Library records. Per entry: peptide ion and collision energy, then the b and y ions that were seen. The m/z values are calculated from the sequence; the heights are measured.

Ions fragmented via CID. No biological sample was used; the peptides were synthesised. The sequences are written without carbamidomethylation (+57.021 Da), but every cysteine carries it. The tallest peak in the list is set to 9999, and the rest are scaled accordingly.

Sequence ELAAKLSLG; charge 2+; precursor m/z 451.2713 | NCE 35
    [189.123,3156] y(2)+
    [243.134,1316] b(2)+
    [276.155,1842] y(3)+
    [314.171,526] b(3)+
    [330.208,3947] y(7)++
    [357.213,263] b(7)++
    [385.208,2368] b(4)+
    [386.750,1316] y(8)++
    [389.239,3420] y(4)+
    [413.755,6840] b(8)++
    [513.303,526] b(5)+
    [517.334,9999] y(5)+
    [588.372,3684] y(6)+
    [626.387,263] b(6)+
    [659.409,4211] y(7)+
    [713.419,1053] b(7)+

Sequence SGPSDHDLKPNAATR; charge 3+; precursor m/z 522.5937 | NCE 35
    [242.114,1190] b(3)+
    [315.172,5238] y(6)++
    [347.204,714] y(3)+
    [379.219,1190] y(7)++
    [418.241,953] y(4)+
    [435.761,8575] y(8)++
    [444.173,476] b(5)+
    [469.222,3334] b(9)++
    [493.275,6906] y(9)++
    [517.749,476] b(10)++
    [532.284,953] y(5)+
    [561.804,4523] y(10)++
    [581.231,476] b(6)+
    [610.289,476] b(12)++
    [619.318,1667] y(11)++
    [629.337,9999] y(6)+
    [662.834,3096] y(12)++
    [696.258,5953] b(7)+
    [711.360,4761] y(13)++
    [739.871,476] y(14)++
    [757.432,238] y(7)+
    [809.342,2619] b(8)+
    [937.437,1429] b(9)+

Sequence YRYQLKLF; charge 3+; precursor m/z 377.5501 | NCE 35
    [160.589,253] b(2)++
    [166.086,4177] y(1)+
    [242.121,1645] b(3)++
    [260.678,633] y(4)++
    [279.170,1012] y(2)+
    [306.150,7089] b(4)++
    [320.172,5190] b(2)+
    [324.708,253] y(5)++
    [362.692,6835] b(5)++
    [406.239,6835] y(6)++
    [407.265,4936] y(3)+
    [426.740,506] b(6)++
    [483.235,8608] b(3)+
    [484.290,4936] y(7)++
    [520.349,9999] y(4)+
    [611.294,1898] b(4)+
    [648.408,506] y(5)+
    [724.378,506] b(5)+
    [811.471,127] y(6)+

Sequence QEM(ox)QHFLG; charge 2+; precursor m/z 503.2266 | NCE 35
    [189.123,1111] y(2)+
    [258.108,494] b(2)+
    [335.634,247] b(5)++
    [336.192,864] y(3)+
    [374.676,1357] y(6)++
    [405.144,494] b(3)+
    [409.169,4321] b(6)++
    [439.197,123] y(7)++
    [465.711,9999] b(7)++
    [473.251,1357] y(4)+
    [533.202,123] b(4)+
    [601.309,741] y(5)+
    [670.261,864] b(5)+
    [748.345,1111] y(6)+
    [817.330,1235] b(6)+

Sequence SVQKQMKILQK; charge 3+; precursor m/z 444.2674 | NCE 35
    [147.113,1067] y(1)+
    [187.108,2400] b(2)+
    [222.134,400] b(4)++
    [251.173,133] y(4)++
    [275.171,666] y(2)+
    [286.164,133] b(5)++
    [315.166,800] b(3)+
    [351.684,267] b(6)++
    [380.741,800] y(6)++
    [388.255,2534] y(3)+
    [415.731,2267] b(7)++
    [472.273,1067] b(8)++
    [501.340,3466] y(4)+
    [508.818,5732] y(8)++
    [528.815,666] b(9)++
    [571.320,666] b(5)+
    [572.847,9999] y(9)++
    [592.845,1866] b(10)++
    [622.381,533] y(10)++
    [629.434,1067] y(5)+
    [702.360,800] b(6)+
    [760.475,400] y(6)+
    [888.534,533] y(7)+
    [943.539,133] b(8)+

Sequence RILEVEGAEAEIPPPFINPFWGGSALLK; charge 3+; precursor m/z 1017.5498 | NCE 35
    [599.309,400] b(11)++
    [655.851,300] b(12)++
    [704.378,100] b(13)++
    [822.451,200] y(15)++
    [868.489,200] b(8)+
    [870.977,9999] y(16)++
    [874.965,100] b(16)++
    [927.519,200] y(17)++
    [931.507,300] b(17)++
    [978.541,100] y(9)+
    [988.528,200] b(18)++
    [997.531,300] b(9)+
    [1075.594,300] y(10)+
    [1189.636,300] y(11)+
    [1197.611,500] b(11)+
    [1203.628,100] b(21)++
    [1310.695,3401] b(12)+
    [1643.894,200] y(15)+
    [1740.947,600] y(16)+

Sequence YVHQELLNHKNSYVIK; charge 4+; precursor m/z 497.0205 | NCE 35
    [260.197,200] y(2)+
    [263.139,400] b(2)+
    [329.153,200] b(5)++
    [359.265,300] y(3)+
    [368.205,100] y(9)+++
    [385.695,400] b(6)++
    [400.198,500] b(3)+
    [405.900,300] y(10)+++
    [421.560,300] b(10)+++
    [426.253,400] y(7)++
    [442.237,100] b(7)++
    [443.594,900] y(11)+++
    [459.574,100] b(11)+++
    [486.609,100] y(12)+++
    [488.585,2199] b(12)+++
    [522.329,400] y(4)+
    [528.257,300] b(4)+
    [529.295,300] y(13)+++
    [542.939,600] b(13)+++
    [551.804,1700] y(9)++
    [567.788,200] b(9)++
    [574.981,9999] y(14)+++
    [608.346,3798] y(10)++
    [609.361,2400] y(5)+
    [613.656,400] b(15)+++
    [631.836,200] b(10)++
    [657.299,900] b(5)+
    [664.888,800] y(11)++
    [723.404,700] y(6)+
    [729.409,300] y(12)++
    [770.383,400] b(6)+
    [793.438,400] y(13)++
    [851.499,200] y(7)+
    [863.439,500] b(14)++

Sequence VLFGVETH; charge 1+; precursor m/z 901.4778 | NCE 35
    [257.124,400] y(2)+
    [360.228,200] b(3)+
    [386.167,2400] y(3)+
    [417.250,1300] b(4)+
    [485.235,800] y(4)+
    [516.318,3200] b(5)+
    [542.257,3300] y(5)+
    [645.361,2800] b(6)+
    [689.325,9999] y(6)+
    [746.408,3798] b(7)+
    [802.409,8998] y(7)+

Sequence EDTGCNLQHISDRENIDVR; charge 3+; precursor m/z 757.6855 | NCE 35
    [274.187,3000] y(2)+
    [451.246,400] y(7)++
    [552.276,600] y(9)++
    [608.818,400] y(10)++
    [628.272,300] b(11)++
    [677.220,500] b(6)+
    [741.376,400] y(12)++
    [797.918,400] y(13)++
    [854.940,800] y(14)++
    [934.955,500] y(15)++
    [963.466,800] y(16)++
    [999.435,9999] b(17)++
    [1013.990,400] y(17)++
    [1048.969,100] b(18)++
    [1055.421,100] b(9)+
    [1168.505,200] b(10)+
    [1370.564,100] b(12)+

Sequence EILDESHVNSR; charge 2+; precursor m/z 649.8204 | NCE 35
    [243.134,1153] b(2)+
    [262.151,769] y(2)+
    [376.194,5000] y(3)+
    [414.702,1538] y(7)++
    [471.245,769] b(4)+
    [472.215,2307] y(8)++
    [475.262,5000] y(4)+
    [519.249,769] b(9)++
    [528.757,9999] y(9)++
    [585.299,2307] y(10)++
    [600.288,769] b(5)+
    [612.321,4614] y(5)+

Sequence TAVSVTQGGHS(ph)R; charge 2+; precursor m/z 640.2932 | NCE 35
    [272.160,2400] b(3)+
    [342.117,2600] y(2)+
    [359.193,2099] b(4)+
    [361.143,100] y(6)++
    [411.666,500] y(7)++
    [458.261,1600] b(5)+
    [461.201,600] y(8)++
    [469.738,700] b(10)++
    [479.176,1400] y(3)+
    [504.717,5200] y(9)++
    [536.198,3100] y(4)+
    [553.237,7900] b(11)++
    [554.251,8700] y(10)++
    [559.309,2400] b(6)+
    [589.769,2199] y(11)++
    [593.219,9301] y(5)+
    [687.367,1400] b(7)+
    [721.278,600] y(6)+
    [744.389,700] b(8)+
    [801.410,300] b(9)+
    [822.325,9999] y(7)+
    [921.394,2500] y(8)+
    [938.469,1899] b(10)+
    [1008.426,4199] y(9)+
    [1105.467,1200] b(11)+
    [1107.494,500] y(10)+